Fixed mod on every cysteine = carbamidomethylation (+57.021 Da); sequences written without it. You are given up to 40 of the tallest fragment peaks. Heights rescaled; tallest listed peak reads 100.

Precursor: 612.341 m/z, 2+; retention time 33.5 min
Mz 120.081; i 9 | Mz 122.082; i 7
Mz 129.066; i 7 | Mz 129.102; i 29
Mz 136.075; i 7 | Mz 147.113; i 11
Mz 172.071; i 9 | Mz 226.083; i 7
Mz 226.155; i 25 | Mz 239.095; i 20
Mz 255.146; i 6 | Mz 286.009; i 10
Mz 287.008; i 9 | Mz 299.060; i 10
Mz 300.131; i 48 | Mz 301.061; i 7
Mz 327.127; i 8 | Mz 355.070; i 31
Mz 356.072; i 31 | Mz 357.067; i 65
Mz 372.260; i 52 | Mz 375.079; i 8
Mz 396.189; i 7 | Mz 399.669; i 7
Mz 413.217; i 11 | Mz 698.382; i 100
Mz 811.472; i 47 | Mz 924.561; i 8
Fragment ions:
  147.113 y1 +K
  372.260 y3 +PK
  698.382 y6 +PND
  811.472 y7 +L
  924.561 y8 +L
  172.071 b2 +GN
  300.131 b3 +Q
  413.217 b4 +L
  129.102 y1-H2O
  396.189 b4-NH3
  226.155 PK internal
Proposed sequence: GNQLLPNDPKK - 0.99
Theoretical neutral mass: 1222.6670 Da | Bonds covered: 6 of 10 | Source protein: glutathione transferase (A0A3Q7GRY0) | Taxon: Solanum lycopersicum | Measured neutral mass: 1222.667 Da

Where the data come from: The sample was obtained from Solanum lycopersicum. Sample details: strain: Micro-Tom; material: stamens from 10 mm floral buds. Proteolysis: trypsin. The instrument was Q Exactive.